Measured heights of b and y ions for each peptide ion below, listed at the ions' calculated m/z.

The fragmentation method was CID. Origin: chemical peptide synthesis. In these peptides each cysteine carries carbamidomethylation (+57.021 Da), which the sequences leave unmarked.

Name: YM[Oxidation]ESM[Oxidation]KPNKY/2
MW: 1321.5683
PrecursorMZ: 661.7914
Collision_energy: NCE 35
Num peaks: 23
310.176 11 y2
311.106 30 b2
398.705 1 y6^2
424.219 5 y3
440.149 20 b3
442.221 1 y7^2
450.186 1 b7^2
506.742 15 y8^2
507.207 15 b8^2
521.272 53 y4
527.181 9 b4
571.254 100 b9^2
580.260 59 y9^2
649.367 15 y5
674.216 11 b5
796.402 11 y6
802.311 24 b6
883.434 31 y7
899.364 2 b7
1012.477 55 y8
1013.407 39 b8
1141.502 1 b9
1159.512 1 y9

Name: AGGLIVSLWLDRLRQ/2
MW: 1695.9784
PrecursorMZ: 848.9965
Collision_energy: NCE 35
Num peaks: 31
299.171 5 b4
303.178 2 y2
412.255 6 b5
416.262 3 y3
511.324 6 b6
550.322 3 y8^2
572.363 37 y4
593.838 1 y9^2
598.356 2 b7
643.372 18 y10^2
687.390 5 y5
697.911 2 b13^2
699.914 3 y11^2
711.440 7 b8
756.456 16 y12^2
775.962 80 b14^2
784.967 100 y13^2
800.474 9 y6
813.478 21 y14^2
897.519 7 b9
986.553 4 y7
1010.603 8 b10
1099.637 3 y8
1125.630 12 b11
1186.669 1 y9
1281.731 5 b12
1285.738 2 y10
1394.815 3 b13
1398.822 1 y11
1511.906 1 y12
1550.917 5 b14

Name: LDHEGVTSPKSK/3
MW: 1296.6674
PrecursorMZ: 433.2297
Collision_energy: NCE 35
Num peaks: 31
147.113 1 y1
181.624 1 y3^2
229.118 11 b2
230.150 12 y4^2
234.145 3 y2
273.666 13 y5^2
324.190 15 y6^2
326.158 1 b6^2
362.240 11 y3
366.177 8 b3
373.724 1 y7^2
376.682 3 b7^2
402.235 16 y8^2
420.198 8 b8^2
459.293 51 y4
466.756 13 y9^2
468.725 1 b9^2
495.220 5 b4
535.285 100 y10^2
546.325 25 y5
552.241 4 b5
576.288 10 b11^2
592.799 38 y11^2
647.372 18 y6
651.310 19 b6
746.441 1 y7
752.357 5 b7
803.462 3 y8
839.389 3 b8
932.505 2 y9
936.442 1 b9

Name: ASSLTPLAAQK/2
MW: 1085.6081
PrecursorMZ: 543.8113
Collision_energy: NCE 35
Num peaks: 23
159.076 1 b2
246.108 1 b3
275.171 3 y2
314.195 2 y6^2
346.208 5 y3
359.193 9 b4
364.719 2 y7^2
417.246 4 y4
421.261 1 y8^2
460.240 29 b5
464.777 14 y9^2
508.293 2 y10^2
530.330 1 y5
557.293 1 b6
627.382 100 y6
670.377 2 b7
728.430 57 y7
741.414 3 b8
812.451 3 b9
841.514 7 y8
928.546 9 y9
940.510 5 b10
1015.578 1 y10

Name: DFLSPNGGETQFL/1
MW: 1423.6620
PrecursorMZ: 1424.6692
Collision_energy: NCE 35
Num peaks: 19
407.229 1 y3
463.219 1 b4
508.277 1 y4
560.271 1 b5
637.319 1 y5
674.314 1 b6
694.341 1 y6
731.336 2 b7
751.362 5 y7
788.357 3 b8
865.405 5 y8
917.400 12 b9
962.458 100 y9
1018.448 10 b10
1049.490 69 y10
1146.506 35 b11
1162.574 15 y11
1293.575 62 b12
1309.642 4 y12

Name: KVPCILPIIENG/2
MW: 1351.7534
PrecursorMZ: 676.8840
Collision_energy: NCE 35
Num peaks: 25
190.082 1 y2
228.171 6 b2
319.125 10 y3
325.223 1 b3
356.215 1 b6^2
404.741 2 b7^2
432.209 12 y4
461.283 2 b8^2
485.254 5 b4
517.825 17 b9^2
545.293 1 y5
582.346 31 b10^2
598.338 41 b5
639.368 49 b11^2
642.346 96 y6
711.422 100 b6
755.430 39 y7
808.475 3 b7
868.514 2 y8
921.559 46 b8
1028.544 1 y9
1034.643 71 b9
1125.597 31 y10
1163.686 39 b10
1224.666 1 y11

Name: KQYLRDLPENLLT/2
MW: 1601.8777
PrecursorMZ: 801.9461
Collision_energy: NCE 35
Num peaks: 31
233.150 1 y2
257.161 1 b2
346.234 1 y3
402.722 1 b6^2
420.224 1 b3
459.264 1 b7^2
460.277 1 y4
533.308 3 b4
535.796 1 y9^2
572.311 3 b9^2
589.319 1 y5
592.338 2 y10^2
629.333 12 b10^2
673.869 2 y11^2
685.875 66 b11^2
686.372 66 y6
689.409 4 b5
737.899 4 y12^2
742.417 100 b12^2
804.436 1 b6
914.483 1 y8
917.520 22 b7
1014.573 2 b8
1070.584 2 y9
1143.616 4 b9
1183.668 1 y10
1257.659 2 b10
1346.731 3 y11
1370.743 1 b11
1474.790 2 y12
1483.827 1 b12